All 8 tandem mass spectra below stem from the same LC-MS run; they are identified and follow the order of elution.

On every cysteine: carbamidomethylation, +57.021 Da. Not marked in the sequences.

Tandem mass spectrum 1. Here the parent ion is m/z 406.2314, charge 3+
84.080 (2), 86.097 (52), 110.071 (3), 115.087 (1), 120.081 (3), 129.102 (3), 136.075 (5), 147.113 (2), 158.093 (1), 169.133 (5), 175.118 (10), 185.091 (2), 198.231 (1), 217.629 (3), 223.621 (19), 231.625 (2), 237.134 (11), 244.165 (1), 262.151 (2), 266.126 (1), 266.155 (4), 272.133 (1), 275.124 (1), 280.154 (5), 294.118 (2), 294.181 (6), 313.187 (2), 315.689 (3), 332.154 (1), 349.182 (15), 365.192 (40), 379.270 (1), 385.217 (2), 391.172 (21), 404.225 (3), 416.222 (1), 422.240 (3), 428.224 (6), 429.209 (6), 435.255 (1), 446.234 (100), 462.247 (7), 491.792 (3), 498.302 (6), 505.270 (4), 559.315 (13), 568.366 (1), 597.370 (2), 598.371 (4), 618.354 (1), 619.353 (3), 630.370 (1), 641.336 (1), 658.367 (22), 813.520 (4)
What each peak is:
  175.12 y1 +R
  262.15 y2 +S
  349.18 y3 +S
  446.23 y4 +P
  223.62 y4²⁺
  559.32 y5 +L
  237.13 b2 +VH
  365.19 b3 +Q
  462.25 b4 +P
  231.63 b4²⁺
  280.15 b5²⁺ +P
  658.37 b6 +V
  158.09 y1-NH3
  332.15 y3-NH3
  428.22 y4-H2O
  429.21 y4-NH3
  641.34 b6-NH3
  630.37 a6
  185.09 int. PS
  266.13 int. HQ
  294.18 int. PPV
  422.24 int. QPPV
  86.10 immonium L/I
  110.07 immonium H
Best match: VHQPPVLPSSR (confidence 0.99)
Likely co-fragmented peptide: DRIIVLSDRK [z=3] - y1 147.11, b2 272.13, b3 385.22, b4 498.30, y4 505.27, b5 597.37, y5 618.35

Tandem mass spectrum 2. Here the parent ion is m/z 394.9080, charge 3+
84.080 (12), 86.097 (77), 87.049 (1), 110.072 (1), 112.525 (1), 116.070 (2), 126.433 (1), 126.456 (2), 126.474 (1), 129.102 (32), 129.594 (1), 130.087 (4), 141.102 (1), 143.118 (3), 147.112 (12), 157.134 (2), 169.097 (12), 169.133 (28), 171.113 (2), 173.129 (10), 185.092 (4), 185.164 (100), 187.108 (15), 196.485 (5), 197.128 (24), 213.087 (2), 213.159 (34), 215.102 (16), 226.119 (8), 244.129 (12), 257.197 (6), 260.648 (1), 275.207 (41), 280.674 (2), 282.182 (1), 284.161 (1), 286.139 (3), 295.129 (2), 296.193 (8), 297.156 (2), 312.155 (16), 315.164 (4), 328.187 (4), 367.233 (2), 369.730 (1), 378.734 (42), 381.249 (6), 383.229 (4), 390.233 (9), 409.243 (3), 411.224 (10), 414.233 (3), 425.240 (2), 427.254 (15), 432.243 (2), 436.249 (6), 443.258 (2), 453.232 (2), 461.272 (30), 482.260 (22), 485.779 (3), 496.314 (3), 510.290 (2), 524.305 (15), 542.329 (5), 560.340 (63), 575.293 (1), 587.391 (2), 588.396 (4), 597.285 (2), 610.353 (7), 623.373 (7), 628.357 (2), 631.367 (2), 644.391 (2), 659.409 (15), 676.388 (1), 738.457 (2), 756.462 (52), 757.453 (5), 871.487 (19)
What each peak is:
  147.11 y1 +K
  275.21 y2 +K
  390.23 y3 +D
  461.27 y4 +A
  560.34 y5 +V
  280.67 y5²⁺
  659.41 y6 +V
  756.46 y7 +P
  378.73 y7²⁺
  871.49 y8 +D
  436.25 y8²⁺
  485.78 y9²⁺ +V
  542.33 y10²⁺ +I
  213.16 b2 +VI
  427.25 b4 +VD
  524.31 b5 +P
  623.37 b6 +V
  129.10 y1-H2O
  130.09 y1-NH3
  257.20 y2-H2O
  129.59 y2-NH3²⁺
  187.11 y3-NH3²⁺
  443.26 y4-H2O
  738.46 y7-H2O
  369.73 y7-H2O²⁺
  409.24 b4-H2O
  510.29 b10-NH3²⁺
  185.16 a2
  496.31 a5
  143.12 int. VA-CO
  169.13 int. PV-CO
  171.11 int. VA
  185.09 int. DP-CO
  197.13 int. PV
  213.09 int. DP
  215.10 int. VD
  244.13 int. DK
  286.14 int. VAD
  312.16 int. VDP
  315.16 int. ADK
  328.19 int. IVD
  367.23 int. PVVA
  411.22 int. VDPV
  414.23 int. VADK
  425.24 int. IVDP
  482.26 int. PVVAD
  610.35 int. PVVADK
  84.08 immonium K-NH3
  86.10 immonium L/I
Best match: VIVDPVVADKK (confidence 0.99)

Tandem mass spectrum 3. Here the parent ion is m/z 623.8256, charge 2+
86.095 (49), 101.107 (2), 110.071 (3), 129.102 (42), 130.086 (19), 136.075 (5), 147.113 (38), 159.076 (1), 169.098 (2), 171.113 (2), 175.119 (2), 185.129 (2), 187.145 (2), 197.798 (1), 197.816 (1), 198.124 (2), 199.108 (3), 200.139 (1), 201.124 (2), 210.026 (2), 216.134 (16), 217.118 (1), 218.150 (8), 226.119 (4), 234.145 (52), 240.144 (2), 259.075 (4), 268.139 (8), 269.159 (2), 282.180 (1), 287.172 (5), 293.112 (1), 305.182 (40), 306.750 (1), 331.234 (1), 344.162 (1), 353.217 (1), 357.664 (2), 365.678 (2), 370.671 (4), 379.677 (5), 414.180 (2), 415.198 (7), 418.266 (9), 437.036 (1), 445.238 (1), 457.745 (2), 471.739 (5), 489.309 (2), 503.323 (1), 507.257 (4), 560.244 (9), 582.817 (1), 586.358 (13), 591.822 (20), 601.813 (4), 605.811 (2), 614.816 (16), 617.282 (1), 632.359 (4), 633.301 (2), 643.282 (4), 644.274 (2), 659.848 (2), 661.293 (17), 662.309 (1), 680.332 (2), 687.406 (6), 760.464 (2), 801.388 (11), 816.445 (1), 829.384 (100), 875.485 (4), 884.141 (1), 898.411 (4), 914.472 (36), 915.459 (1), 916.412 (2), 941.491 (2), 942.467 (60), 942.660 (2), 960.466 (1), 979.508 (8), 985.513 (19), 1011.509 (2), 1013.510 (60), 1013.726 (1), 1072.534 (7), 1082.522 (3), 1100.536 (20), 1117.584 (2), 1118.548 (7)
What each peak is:
  147.11 y1 +K
  234.15 y2 +S
  305.18 y3 +A
  418.27 y4 +I
  586.36 y6 +PA
  687.41 y7 +T
  816.45 y8 +E
  979.51 y9 +Y
  268.14 b2 +[Gln->pyro-Glu]-QR
  560.24 b4 +YE
  661.29 b5 +T
  379.68 b6²⁺ +P
  829.38 b7 +A
  415.20 b7²⁺
  942.47 b8 +I
  471.74 b8²⁺
  1013.51 b9 +A
  507.26 b9²⁺
  1100.54 b10 +S
  129.10 y1-H2O
  130.09 y1-NH3
  216.13 y2-H2O
  217.12 y2-NH3
  287.17 y3-H2O
  414.18 b3-NH3
  643.28 b5-H2O
  644.27 b5-NH3
  370.67 b6-H2O²⁺
  1082.52 b10-H2O
  240.14 a2
  633.30 a5
  801.39 a7
  914.47 a8
  985.51 a9
  614.82 precursor-H2O²⁺
  159.08 int. AS
  169.10 int. PA
  171.11 int. TP-CO
  185.13 int. AI
  199.11 int. TP
  282.18 int. PAI
  293.11 int. YE
  353.22 int. PAIA
  86.10 immonium L/I
  101.11 immonium K
  136.08 immonium Y
Best match: [Gln->pyro-Glu]-QRYETPAIASK (confidence 0.99)

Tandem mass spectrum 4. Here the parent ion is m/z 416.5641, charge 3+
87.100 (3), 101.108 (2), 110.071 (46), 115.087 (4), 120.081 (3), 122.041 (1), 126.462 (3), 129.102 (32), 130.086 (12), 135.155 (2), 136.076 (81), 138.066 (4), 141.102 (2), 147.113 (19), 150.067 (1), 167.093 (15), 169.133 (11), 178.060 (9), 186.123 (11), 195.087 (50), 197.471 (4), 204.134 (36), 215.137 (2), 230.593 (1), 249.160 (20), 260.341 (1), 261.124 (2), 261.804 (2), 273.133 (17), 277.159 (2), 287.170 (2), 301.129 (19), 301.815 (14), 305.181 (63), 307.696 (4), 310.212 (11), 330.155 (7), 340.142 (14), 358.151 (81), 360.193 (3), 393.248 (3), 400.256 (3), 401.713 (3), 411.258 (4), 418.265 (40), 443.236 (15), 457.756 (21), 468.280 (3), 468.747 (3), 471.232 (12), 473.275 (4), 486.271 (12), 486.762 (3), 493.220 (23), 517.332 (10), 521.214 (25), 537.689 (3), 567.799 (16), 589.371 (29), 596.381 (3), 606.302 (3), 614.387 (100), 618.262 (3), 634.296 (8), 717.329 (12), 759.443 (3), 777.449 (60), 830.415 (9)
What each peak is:
  147.11 y1 +K
  204.13 y2 +G
  305.18 y3 +T
  418.27 y4 +I
  517.33 y5 +V
  614.39 y6 +P
  307.70 y6²⁺
  777.45 y7 +Y
  457.76 y8²⁺ +H
  486.27 y9²⁺ +G
  567.80 y10²⁺ +Y
  471.23 b4
  634.30 b5 +Y
  830.42 b7 +PV
  129.10 y1-H2O
  130.09 y1-NH3
  186.12 y2-H2O
  287.17 y3-H2O
  400.26 y4-H2O
  596.38 y6-H2O
  759.44 y7-H2O
  249.16 a2
  443.24 a4
  606.30 a5
  167.09 int. GH-CO
  195.09 int. GH
  215.14 int. IT
  261.12 int. YP
  273.13 int. HY-CO
  301.13 int. HY
  310.21 int. PVI
  358.15 int. YGH
  360.19 int. YPV
  411.26 int. PVIT
  468.28 int. PVITG
  473.28 int. YPVI
  521.21 int. YGHY
  101.11 immonium K
  110.07 immonium H
  136.08 immonium Y
Best match: IYGHYPVITGK (confidence 0.99)

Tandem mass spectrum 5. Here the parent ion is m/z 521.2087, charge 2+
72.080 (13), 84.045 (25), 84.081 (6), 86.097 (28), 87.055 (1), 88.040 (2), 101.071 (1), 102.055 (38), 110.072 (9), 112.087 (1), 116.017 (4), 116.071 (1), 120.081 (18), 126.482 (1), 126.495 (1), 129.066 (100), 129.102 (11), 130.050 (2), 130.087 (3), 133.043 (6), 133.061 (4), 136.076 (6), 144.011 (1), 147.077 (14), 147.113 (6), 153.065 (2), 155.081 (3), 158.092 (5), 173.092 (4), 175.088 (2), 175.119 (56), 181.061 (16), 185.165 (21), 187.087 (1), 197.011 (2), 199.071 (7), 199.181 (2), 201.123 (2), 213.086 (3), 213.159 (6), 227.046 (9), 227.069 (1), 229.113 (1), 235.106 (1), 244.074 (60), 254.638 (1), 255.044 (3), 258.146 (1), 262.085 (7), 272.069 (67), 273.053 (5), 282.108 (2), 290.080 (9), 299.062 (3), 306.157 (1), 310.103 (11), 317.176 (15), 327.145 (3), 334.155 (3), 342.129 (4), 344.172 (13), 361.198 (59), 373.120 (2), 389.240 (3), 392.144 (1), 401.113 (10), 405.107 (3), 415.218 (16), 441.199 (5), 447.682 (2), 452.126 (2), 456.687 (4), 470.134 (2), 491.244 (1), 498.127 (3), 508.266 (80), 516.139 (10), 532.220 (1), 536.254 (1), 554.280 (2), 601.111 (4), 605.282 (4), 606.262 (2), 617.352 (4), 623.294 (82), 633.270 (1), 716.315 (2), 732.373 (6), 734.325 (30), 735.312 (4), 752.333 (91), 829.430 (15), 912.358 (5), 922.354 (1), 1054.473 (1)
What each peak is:
  175.12 y1 +R
  361.20 y2 +W
  508.27 y3 +F
  623.29 y4 +D
  752.33 y5 +E
  912.36 y6 +C
  456.69 y6²⁺
  290.08 b2 +EC
  158.09 y1-NH3
  344.17 y2-NH3
  491.24 y3-NH3
  605.28 y4-H2O
  606.26 y4-NH3
  734.33 y5-H2O
  735.31 y5-NH3
  447.68 y6-H2O²⁺
  272.07 b2-H2O
  401.11 b3-H2O
  516.14 b4-H2O
  102.06 a1
  262.09 a2
  306.16 int. FW-CO
  334.16 int. FW
  392.14 int. EDF
  405.11 int. CED
  84.05 immonium E-H2O
  88.04 immonium D
  112.09 immonium R-NH3
  120.08 immonium F
  133.04 immonium C(cam)
Best match: ECEDFWR (confidence 0.99)

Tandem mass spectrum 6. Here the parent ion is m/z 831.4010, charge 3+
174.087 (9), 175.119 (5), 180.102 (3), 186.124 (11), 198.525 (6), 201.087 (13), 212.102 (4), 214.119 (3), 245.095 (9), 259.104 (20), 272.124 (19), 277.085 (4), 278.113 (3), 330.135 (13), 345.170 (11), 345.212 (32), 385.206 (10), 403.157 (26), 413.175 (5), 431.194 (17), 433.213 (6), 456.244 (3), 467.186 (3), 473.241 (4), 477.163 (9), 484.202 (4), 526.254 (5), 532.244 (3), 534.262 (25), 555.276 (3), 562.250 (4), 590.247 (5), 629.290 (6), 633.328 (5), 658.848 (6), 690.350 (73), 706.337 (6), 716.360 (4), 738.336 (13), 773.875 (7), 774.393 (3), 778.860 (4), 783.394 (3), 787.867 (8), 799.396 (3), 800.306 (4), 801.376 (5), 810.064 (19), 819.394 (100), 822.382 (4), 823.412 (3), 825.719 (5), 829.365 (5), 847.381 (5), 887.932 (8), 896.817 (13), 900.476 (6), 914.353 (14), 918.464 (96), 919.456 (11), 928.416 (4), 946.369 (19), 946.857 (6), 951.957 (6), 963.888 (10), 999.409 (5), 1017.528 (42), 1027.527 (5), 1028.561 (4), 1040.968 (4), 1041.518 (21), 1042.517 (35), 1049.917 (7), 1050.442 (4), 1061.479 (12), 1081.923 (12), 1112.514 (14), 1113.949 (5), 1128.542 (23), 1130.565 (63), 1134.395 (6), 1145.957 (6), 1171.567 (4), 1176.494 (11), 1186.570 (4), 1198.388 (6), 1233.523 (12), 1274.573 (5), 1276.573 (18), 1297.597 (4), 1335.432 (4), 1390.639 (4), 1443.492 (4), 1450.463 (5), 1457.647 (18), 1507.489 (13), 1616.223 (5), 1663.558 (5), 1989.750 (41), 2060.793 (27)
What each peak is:
  175.12 y1 +R
  433.21 y4 +GNS
  534.26 y5 +T
  633.33 y6 +V
  690.35 y7 +G
  819.39 y8 +E
  918.46 y9 +V
  1017.53 y10 +V
  658.85 y13²⁺ +GKN
  716.36 y14²⁺ +D
  773.88 y15²⁺ +D
  823.41 y16²⁺ +V
  887.93 y17²⁺ +E
  201.09 b2 +AE
  477.16 b4 +EM[Oxidation]
  590.25 b5 +L
  847.38 b7 +KE
  1061.48 b9 +VD
  1176.49 b10 +D
  1233.52 b11 +G
  738.34 b13²⁺ +KN
  787.87 b14²⁺ +V
  801.38 y8-H2O
  829.37 b7-H2O
  1112.51 b10-CH4SO
  1457.65 b13-H2O
  778.86 b14-H2O²⁺
  562.25 a5
  810.06 precursor-CH4SO³⁺
  825.72 precursor-NH3³⁺
  186.12 int. GK
  214.12 int. NV
  259.10 int. GNS
  277.09 int. EM[Oxidation]
  385.21 int. VVEG
Best match: AEEM[Oxidation]LKEVDDGKNVVEGVTGNSR (confidence 0.99)

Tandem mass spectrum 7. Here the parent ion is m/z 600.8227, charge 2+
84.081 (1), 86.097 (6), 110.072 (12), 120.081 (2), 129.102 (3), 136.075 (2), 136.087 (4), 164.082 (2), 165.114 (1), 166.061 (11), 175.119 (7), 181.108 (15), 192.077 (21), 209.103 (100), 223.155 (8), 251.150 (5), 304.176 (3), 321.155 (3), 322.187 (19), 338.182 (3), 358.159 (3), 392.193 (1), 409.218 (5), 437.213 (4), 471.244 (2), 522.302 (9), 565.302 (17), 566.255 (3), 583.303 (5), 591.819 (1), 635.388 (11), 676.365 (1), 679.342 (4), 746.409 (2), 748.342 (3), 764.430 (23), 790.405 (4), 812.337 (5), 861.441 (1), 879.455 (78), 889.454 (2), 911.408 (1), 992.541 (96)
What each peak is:
  175.12 y1 +R
  338.18 y2 +Y
  409.22 y3 +A
  522.30 y4 +L
  635.39 y5 +I
  764.43 y6 +E
  879.46 y7 +D
  992.54 y8 +I
  565.30 y9²⁺ +H
  209.10 b2 +AH
  322.19 b3 +I
  437.21 b4 +D
  566.26 b5 +E
  679.34 b6 +I
  321.16 y2-NH3
  392.19 y3-NH3
  861.44 y7-H2O
  304.18 b3-H2O
  181.11 a2
  591.82 precursor-H2O²⁺
  223.16 int. HI-CO
  251.15 int. HI
  358.16 int. IDE
  471.24 int. IDEI
  86.10 immonium L/I
  110.07 immonium H
  136.08 immonium Y
Best match: AHIDEILAYR (confidence 0.99)

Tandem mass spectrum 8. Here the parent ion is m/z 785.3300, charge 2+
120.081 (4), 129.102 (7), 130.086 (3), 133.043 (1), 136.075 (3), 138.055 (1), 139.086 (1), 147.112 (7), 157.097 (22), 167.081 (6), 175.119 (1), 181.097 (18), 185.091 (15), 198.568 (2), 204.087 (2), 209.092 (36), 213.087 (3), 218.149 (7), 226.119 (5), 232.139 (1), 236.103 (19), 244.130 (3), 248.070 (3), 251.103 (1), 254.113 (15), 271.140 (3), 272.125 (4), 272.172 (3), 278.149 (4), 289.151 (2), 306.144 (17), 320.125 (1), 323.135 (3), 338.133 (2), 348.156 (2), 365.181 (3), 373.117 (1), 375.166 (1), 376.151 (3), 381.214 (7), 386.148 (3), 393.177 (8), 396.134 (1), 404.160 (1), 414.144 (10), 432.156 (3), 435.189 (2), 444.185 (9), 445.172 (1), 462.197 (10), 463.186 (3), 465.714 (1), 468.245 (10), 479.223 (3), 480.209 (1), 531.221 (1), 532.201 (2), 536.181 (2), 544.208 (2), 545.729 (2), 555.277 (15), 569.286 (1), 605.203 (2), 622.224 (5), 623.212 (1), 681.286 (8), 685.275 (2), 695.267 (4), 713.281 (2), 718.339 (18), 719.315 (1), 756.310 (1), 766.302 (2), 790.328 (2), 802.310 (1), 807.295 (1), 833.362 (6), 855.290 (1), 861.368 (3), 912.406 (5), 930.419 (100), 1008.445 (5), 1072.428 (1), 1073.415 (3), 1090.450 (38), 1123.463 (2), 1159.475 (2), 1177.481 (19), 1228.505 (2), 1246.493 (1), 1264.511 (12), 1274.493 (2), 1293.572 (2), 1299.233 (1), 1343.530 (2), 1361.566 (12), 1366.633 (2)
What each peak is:
  175.12 y1 +R
  232.14 y2 +G
  790.33 y7
  861.37 y8 +A
  1008.45 y9 +F
  1123.46 y10 +D
  1293.57 y12 +GL
  444.19 y4-NH3
  213.09 b2-CH4SO
  544.21 b5-H2O
  833.36 b8-H2O
  120.08 immonium F
Best match: EM[Oxidation]GLDFAAEENDGR (confidence 0.90)

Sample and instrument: Sample origin: Sordaria macrospora. Recorded for this sample: strain: R19027 (wild type); genotype: wild type; genome: PRJNA391581; material: mycelium; time: 7 days; medium: BMM liquid medium; method: trypsin digestion, pH 8. Cleaved with trypsin.